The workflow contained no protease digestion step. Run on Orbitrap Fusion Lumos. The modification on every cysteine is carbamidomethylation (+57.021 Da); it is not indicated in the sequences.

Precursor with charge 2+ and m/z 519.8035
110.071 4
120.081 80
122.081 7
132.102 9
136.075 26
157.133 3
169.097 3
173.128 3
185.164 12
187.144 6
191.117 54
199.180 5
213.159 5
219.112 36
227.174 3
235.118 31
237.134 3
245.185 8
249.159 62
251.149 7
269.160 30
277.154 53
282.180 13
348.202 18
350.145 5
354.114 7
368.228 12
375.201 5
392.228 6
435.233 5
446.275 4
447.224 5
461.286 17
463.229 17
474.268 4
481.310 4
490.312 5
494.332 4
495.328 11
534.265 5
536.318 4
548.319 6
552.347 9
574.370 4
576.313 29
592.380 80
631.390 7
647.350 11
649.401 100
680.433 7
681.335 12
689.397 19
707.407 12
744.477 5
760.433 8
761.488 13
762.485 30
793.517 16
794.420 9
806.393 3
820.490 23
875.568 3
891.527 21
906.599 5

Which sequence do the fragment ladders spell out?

At charge 2+, a precursor m/z of 519.8035 gives a neutral mass of 1037.592 Da.

y series, read from the C-terminus, beginning at water plus a proton (19.018):
y1 132.102: +113.084 = L/I
y2 245.185: +113.083 = L/I
y4 495.328: +250.143 = maybe H + L/I; order not shown
y5 592.380: +97.052 = P
y6 707.407: +115.027 = D
y7 820.490: +113.083 = L/I
y8 891.527: +71.037 = A
Whole peptide (MH+) minus the last y ion: 147.07 = F

b series, N-terminal residue first, counted from a proton (1.007):
b2 219.112: +218.105 = maybe A + F; order not shown
b4 447.224: +228.112 = maybe D + L/I, or E + V, or M + P; order not shown
b6 681.335: +234.111 = maybe A + Y, or F + S, or H + P; order not shown
b7 794.420: +113.085 = L/I
Mass difference, last b ion to MH+ minus H2O: 226.17 = possibly L/I + L/I

Joining the ladders at b 681.335 and y 495.328: 137.06 = H

The peptide matched here is FAIDPHLLL; its mass is calculated as 1037.591 Da. Caveat: nothing in these steps tells L from I.

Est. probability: 99%
Ion assignments:
132.102: y(1)
245.185: y(2)
495.328: y(4)
592.380: y(5)
707.407: y(6)
820.490: y(7)
891.527: y(8)
219.112: b(2)
447.224: b(4)
681.335: b(6)
794.420: b(7)
227.174: y(2)-H2O
689.397: y(6)-H2O
191.117: a(2)
348.202: int PHL
350.145: int DPH
461.286: int PHLL
463.229: int IDPH
110.071: immonium H
120.081: immonium F